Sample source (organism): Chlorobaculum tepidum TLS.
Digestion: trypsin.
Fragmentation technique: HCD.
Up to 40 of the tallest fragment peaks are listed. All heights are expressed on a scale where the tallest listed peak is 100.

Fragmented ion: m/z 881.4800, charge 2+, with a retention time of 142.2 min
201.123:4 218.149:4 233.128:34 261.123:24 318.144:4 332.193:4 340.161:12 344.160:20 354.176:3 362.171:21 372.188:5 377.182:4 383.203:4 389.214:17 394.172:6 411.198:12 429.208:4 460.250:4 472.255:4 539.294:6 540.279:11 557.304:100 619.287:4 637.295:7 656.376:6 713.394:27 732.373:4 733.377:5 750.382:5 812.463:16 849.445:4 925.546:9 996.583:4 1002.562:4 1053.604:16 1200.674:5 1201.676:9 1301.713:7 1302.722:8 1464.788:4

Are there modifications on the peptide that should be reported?
No, there is none to report.

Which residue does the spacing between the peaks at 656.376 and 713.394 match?
A gap of 57.018 fits glycine (G), residue mass 57.021.

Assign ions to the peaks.
y2 +AK (218.15); y3 +N (332.19); y4 +G (389.21); y5 +A (460.25); y6 +P (557.30); y7 +V (656.38); y8 +G (713.39); y9 +V (812.46); y10 +L (925.55); y11 +A (996.58); y12 +G (1053.60); y13 +F (1200.67); y14 +T (1301.71); y15 +Y (1464.79); b2 +VT (201.12); y4-NH3 (372.19); y6-NH3 (540.28); internal PY-CO (233.13); internal PY (261.12); internal PAGN (340.16); internal TPY-H2O (344.16); internal TPY (362.17); internal TFGA (377.18); internal PAGNA (411.20); internal PYTFGA (637.30); y14 isotope (1302.72)

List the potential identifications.
VTPYTFGALVGVPAGNAK
Confidence: very high, 99%

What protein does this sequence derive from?
Uncharacterized protein (CT1804, Q8KBI3), residues 256 to 273.

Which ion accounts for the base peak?
It is y6 at m/z 557.304: the last 6 residues (PAGNAK), charge 1+.